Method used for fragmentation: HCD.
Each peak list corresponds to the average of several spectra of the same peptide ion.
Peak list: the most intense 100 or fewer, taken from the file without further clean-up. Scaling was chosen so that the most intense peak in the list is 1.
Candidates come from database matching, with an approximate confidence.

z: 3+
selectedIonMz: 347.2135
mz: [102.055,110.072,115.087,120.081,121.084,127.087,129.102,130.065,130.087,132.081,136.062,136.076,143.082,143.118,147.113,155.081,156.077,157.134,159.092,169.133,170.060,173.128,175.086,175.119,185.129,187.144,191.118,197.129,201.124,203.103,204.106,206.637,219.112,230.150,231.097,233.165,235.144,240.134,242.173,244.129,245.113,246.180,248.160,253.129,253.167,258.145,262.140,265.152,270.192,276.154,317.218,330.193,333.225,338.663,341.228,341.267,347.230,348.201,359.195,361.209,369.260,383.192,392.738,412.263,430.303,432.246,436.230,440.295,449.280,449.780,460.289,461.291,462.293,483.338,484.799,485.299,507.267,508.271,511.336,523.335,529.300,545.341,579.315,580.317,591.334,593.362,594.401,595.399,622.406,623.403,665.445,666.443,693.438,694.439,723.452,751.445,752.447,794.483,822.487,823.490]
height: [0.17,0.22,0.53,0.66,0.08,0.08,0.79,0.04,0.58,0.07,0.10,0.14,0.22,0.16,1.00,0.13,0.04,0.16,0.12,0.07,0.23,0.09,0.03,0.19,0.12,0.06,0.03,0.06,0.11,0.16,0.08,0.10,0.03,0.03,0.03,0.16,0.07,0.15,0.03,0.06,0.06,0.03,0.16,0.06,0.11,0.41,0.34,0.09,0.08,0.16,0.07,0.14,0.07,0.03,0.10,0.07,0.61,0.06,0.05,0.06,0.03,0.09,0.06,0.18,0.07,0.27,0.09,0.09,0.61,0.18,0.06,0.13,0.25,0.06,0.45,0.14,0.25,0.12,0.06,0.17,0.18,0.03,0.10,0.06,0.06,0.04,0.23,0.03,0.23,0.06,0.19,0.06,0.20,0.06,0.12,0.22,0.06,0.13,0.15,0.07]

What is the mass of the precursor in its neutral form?
1038.619 Da. Working: subtract the proton mass 1.00728 from the m/z, then multiply by 3.

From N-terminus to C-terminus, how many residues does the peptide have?
Length: 10 residues.

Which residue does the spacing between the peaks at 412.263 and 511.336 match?
A difference of 99.073 is observed; it matches valine (V), residue mass 99.068.

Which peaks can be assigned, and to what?
147.113: y1, 129.102: y1-18, 449.280: y8^2+, 130.087: y1-17, 115.087: a2, 484.799: y9^2+, 258.145: y2-18, 432.246: y4, 143.082: b2, 529.300: y5, 449.780: y8^2+ M+1, 412.263: b4, 102.055: imm E, 276.154: y2, 485.299: y9^2+ M+1, 341.228: internal ALR, 206.637: b4^2+, 383.192: internal PGVE, 440.295: internal ALRV, 265.152: y5^2+, 483.338: a5, 392.738: y7^2+, 511.336: b5, 369.260: internal LRV

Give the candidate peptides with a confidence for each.
AALRVPGVEK (prob. 99%)